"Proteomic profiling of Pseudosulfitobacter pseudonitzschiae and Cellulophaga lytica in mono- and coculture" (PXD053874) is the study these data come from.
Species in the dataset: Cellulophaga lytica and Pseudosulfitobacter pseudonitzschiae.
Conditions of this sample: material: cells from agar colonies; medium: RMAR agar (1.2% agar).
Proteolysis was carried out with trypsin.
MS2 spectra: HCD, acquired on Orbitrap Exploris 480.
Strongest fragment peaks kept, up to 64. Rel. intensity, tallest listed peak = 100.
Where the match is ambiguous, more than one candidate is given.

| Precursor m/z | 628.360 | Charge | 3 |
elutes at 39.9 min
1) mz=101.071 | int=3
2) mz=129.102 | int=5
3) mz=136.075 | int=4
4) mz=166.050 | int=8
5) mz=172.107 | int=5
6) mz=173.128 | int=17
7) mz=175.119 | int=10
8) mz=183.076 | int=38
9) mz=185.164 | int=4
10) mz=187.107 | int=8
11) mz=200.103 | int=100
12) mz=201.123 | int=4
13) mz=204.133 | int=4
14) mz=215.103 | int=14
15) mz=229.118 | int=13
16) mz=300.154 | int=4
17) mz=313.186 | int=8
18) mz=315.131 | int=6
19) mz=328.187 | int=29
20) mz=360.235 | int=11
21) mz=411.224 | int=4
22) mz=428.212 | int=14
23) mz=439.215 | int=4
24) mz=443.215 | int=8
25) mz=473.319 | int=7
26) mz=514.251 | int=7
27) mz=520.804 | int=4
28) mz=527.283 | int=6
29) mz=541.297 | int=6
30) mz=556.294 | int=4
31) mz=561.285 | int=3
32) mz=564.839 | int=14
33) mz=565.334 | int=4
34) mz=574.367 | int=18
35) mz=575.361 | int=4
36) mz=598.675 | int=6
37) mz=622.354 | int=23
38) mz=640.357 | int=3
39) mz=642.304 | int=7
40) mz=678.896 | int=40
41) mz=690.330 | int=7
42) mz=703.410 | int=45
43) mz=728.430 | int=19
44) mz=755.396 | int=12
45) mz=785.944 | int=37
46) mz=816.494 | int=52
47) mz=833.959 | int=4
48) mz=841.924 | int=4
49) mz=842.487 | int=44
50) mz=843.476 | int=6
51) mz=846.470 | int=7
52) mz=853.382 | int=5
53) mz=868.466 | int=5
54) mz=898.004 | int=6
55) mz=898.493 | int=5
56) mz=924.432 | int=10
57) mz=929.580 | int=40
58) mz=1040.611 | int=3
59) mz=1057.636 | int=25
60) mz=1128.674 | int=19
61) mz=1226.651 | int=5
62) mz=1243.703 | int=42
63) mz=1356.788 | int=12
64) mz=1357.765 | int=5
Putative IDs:
1. AQIDVIDAQLIETLGKR (99%)
Explained intensity: 83% | Bond coverage: 14 of 16 | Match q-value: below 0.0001 | From protein: chorismate mutase (Celly_1986, F0RDP7) | Residues: 278-294 | Protein's organism: Cellulophaga lytica
Fragment assignments:
1) mz=101.071 | int=3 | id=imm(Q)
2) mz=129.102 | int=5 | id=unknown
3) mz=136.075 | int=4 | id=unknown
4) mz=166.050 | int=8 | id=unknown
5) mz=172.107 | int=5 | id=a2
6) mz=173.128 | int=17 | id=unknown
7) mz=175.119 | int=10 | id=y1
8) mz=183.076 | int=38 | id=b2-NH3
9) mz=185.164 | int=4 | id=unknown
10) mz=187.107 | int=8 | id=int(DV-CO)
11) mz=200.103 | int=100 | id=b2
12) mz=201.123 | int=4 | id=int(ID-CO)
13) mz=204.133 | int=4 | id=unknown
14) mz=215.103 | int=14 | id=int(DV)
15) mz=229.118 | int=13 | id=int(ID)
16) mz=300.154 | int=4 | id=int(IDA)
17) mz=313.186 | int=8 | id=b3
18) mz=315.131 | int=6 | id=int(DAQ)
19) mz=328.187 | int=29 | id=int(IDV)
20) mz=360.235 | int=11 | id=y3
21) mz=411.224 | int=4 | id=unknown
22) mz=428.212 | int=14 | id=b4
23) mz=439.215 | int=4 | id=unknown
24) mz=443.215 | int=8 | id=int(DVID)
25) mz=473.319 | int=7 | id=y4
26) mz=514.251 | int=7 | id=unknown
27) mz=520.804 | int=4 | id=y9-NH3++
28) mz=527.283 | int=6 | id=b5
29) mz=541.297 | int=6 | id=unknown
30) mz=556.294 | int=4 | id=unknown
31) mz=561.285 | int=3 | id=unknown
32) mz=564.839 | int=14 | id=y10++
33) mz=565.334 | int=4 | id=unknown
34) mz=574.367 | int=18 | id=y5
35) mz=575.361 | int=4 | id=unknown
36) mz=598.675 | int=6 | id=unknown
37) mz=622.354 | int=23 | id=y11++
38) mz=640.357 | int=3 | id=unknown
39) mz=642.304 | int=7 | id=unknown
40) mz=678.896 | int=40 | id=y12++
41) mz=690.330 | int=7 | id=unknown
42) mz=703.410 | int=45 | id=y6
43) mz=728.430 | int=19 | id=y13++
44) mz=755.396 | int=12 | id=b7
45) mz=785.944 | int=37 | id=y14++
46) mz=816.494 | int=52 | id=y7
47) mz=833.959 | int=4 | id=unknown
48) mz=841.924 | int=4 | id=unknown
49) mz=842.487 | int=44 | id=y15++
50) mz=843.476 | int=6 | id=unknown
51) mz=846.470 | int=7 | id=b16-NH3++
52) mz=853.382 | int=5 | id=unknown
53) mz=868.466 | int=5 | id=unknown
54) mz=898.004 | int=6 | id=y16-NH3++
55) mz=898.493 | int=5 | id=unknown
56) mz=924.432 | int=10 | id=unknown
57) mz=929.580 | int=40 | id=y8
58) mz=1040.611 | int=3 | id=y9-NH3
59) mz=1057.636 | int=25 | id=y9
60) mz=1128.674 | int=19 | id=y10
61) mz=1226.651 | int=5 | id=unknown
62) mz=1243.703 | int=42 | id=y11
63) mz=1356.788 | int=12 | id=y12
64) mz=1357.765 | int=5 | id=unknown